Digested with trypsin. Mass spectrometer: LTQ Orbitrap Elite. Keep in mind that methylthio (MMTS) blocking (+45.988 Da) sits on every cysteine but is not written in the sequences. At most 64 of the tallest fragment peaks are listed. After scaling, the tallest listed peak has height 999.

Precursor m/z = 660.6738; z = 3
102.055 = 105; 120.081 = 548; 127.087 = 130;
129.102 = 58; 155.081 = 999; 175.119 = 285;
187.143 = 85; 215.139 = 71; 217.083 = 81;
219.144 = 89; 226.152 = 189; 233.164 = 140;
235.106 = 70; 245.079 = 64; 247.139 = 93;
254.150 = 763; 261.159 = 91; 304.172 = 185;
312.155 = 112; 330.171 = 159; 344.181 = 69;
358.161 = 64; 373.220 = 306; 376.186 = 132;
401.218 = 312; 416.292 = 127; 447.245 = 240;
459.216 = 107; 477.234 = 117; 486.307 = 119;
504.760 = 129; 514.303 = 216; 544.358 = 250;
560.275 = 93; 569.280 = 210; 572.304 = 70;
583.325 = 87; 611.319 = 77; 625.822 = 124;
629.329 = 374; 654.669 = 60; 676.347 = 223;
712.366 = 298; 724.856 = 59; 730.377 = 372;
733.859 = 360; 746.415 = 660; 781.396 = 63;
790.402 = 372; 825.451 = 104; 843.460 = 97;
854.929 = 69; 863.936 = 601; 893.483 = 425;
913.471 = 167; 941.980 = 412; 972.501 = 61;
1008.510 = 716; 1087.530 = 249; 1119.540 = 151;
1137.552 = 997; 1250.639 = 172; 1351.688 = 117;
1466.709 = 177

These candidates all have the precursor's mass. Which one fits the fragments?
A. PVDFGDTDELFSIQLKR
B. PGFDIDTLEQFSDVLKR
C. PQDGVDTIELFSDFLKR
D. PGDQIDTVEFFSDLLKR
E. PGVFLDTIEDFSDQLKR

The answer is E, PGVFLDTIEDFSDQLKR.

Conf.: confident
Identified fragments: {"175.119": "y1", "544.358": "y4", "746.415": "y6", "893.483": "y7", "447.245": "y7^2+", "1008.510": "y8", "504.760": "y8^2+", "1137.552": "y9", "569.280": "y9^2+", "1250.639": "y10", "625.822": "y10^2+", "1351.688": "y11", "676.347": "y11^2+", "1466.709": "y12", "733.859": "y12^2+", "790.402": "y13^2+", "863.936": "y14^2+", "913.471": "y15^2+", "941.980": "y16^2+", "155.081": "b2", "254.150": "b3", "401.218": "b4", "514.303": "b5", "629.329": "b6", "730.377": "b7", "843.460": "b8", "972.501": "b9", "1087.530": "b10", "1119.540": "y9-H2O", "560.275": "y9-H2O^2+", "724.856": "y12-H2O^2+", "781.396": "y13-H2O^2+", "854.929": "y14-H2O^2+", "611.319": "b6-H2O", "712.366": "b7-H2O", "825.451": "b8-H2O", "127.087": "a2", "226.152": "a3", "373.220": "a4", "486.307": "a5", "654.669": "p-H2O^3+", "187.143": "TI-CO internal", "215.139": "TI internal", "217.083": "DT internal", "233.164": "FL-CO internal", "235.106": "FS internal", "261.159": "FL internal", "344.181": "TIE internal", "358.161": "IED internal", "376.186": "FLD internal", "477.234": "FLDT internal", "102.055": "imm. E", "120.081": "imm. F"}